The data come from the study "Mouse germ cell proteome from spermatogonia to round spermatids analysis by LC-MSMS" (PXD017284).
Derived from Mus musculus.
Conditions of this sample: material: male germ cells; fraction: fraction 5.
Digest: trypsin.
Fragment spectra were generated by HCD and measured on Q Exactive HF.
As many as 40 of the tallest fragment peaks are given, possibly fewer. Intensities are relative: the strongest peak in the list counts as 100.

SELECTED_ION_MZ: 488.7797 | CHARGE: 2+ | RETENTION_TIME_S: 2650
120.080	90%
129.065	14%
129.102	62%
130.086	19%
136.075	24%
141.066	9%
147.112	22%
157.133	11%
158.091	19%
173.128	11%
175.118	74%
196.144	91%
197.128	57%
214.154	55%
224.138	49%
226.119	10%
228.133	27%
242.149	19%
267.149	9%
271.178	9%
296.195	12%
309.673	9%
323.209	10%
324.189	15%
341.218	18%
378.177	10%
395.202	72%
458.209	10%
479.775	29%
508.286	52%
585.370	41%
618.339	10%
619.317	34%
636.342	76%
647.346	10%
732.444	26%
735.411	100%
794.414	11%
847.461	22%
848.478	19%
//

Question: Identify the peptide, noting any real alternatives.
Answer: QLVQIGYR
Assignment confidence: near certain, 99%
Other possibilities: none close

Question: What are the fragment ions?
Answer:
mz,ion
735.411,y(6)
636.342,y(5)
175.118,y(1)
395.202,y(3)
214.154,a(2)
508.286,y(4)
224.138,b(2)-H2O
619.317,y(5)-NH3
479.775,precursor-H2O²⁺
228.133,int VQ
136.075,imm Y
242.149,b(2)
158.091,y(1)-NH3
341.218,b(3)
324.189,b(3)-NH3
378.177,y(3)-NH3
323.209,b(3)-H2O

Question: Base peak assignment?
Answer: m/z 735.411 is assigned as y(6), that is, the last 6 residues (VQIGYR), charge 1+.

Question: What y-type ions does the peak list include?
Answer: y1, y3, y4, y5 and y6.

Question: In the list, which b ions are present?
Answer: b2 and b3.